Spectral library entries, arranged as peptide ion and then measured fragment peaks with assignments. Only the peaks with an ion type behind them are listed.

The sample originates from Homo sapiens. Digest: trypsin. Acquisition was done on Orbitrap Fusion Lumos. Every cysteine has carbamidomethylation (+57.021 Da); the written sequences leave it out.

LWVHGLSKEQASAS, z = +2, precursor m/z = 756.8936
101.071	43	imm Q
110.072	40	imm H
177.086	10	y2
272.175	35	a2
300.171	100	b2
508.302	13	a4
536.298	18	b4
557.778	47	y11(2+)
593.318	10	b5
607.313	21	y12(2+)
695.357	12	b13-H2O(2+)
704.364	18	b13(2+)
706.409	23	b6
747.888	12	precursor-H2O(2+)
748.372	21	precursor-NH3(2+)
793.432	17	b7
807.379	14	y8
920.468	14	y9
977.491	53	y10
1032.554	12	b9-H2O
1114.541	52	y11
1213.608	13	y12
Estimated confidence: 0.99

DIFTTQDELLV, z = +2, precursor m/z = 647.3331
118.086	22	y1
120.080	20	imm F
201.123	100	a2
229.119	32	b2
231.170	52	y2
245.077	12	DE internal
358.159	10	DEL internal
376.186	9	b3
446.189	10	TTQD internal
459.220	11	b4-H2O
560.277	17	b5-H2O
821.372	13	b7
932.395	16	b8-H2O
950.401	39	b8
1045.476	19	b9-H2O
1063.502	13	b9
Estimated confidence: 0.99

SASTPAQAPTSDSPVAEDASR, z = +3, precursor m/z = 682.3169
131.081	13	a2
159.076	25	b2
169.133	19	PV-CO internal
175.119	12	y1
197.128	13	PV internal
228.099	12	b3-H2O
297.156	38	PAQ internal
329.147	28	b4-H2O
333.187	16	y3
368.192	20	PAQA internal
401.164	15	PTSD internal
422.711	47	y8(2+)
448.215	22	y4
488.197	10	PTSDS internal
559.239	10	y5-H2O
577.255	30	y5
643.303	9	b7
648.294	100	y6
657.303	11	y13-H2O(2+)
666.311	19	y13(2+)
676.648	8	precursor-NH3(3+)
696.330	14	b8-H2O
701.822	11	y14(2+)
714.337	15	b8
747.366	32	y7
840.901	9	y17-H2O(2+)
844.414	99	y8
849.899	9	y17(2+)
931.439	26	y9
1046.477	15	y10
1133.506	18	y11
1183.534	10	b13-H2O
1201.512	10	b13
1234.543	14	y12
1331.614	28	y13
Estimated confidence: 0.99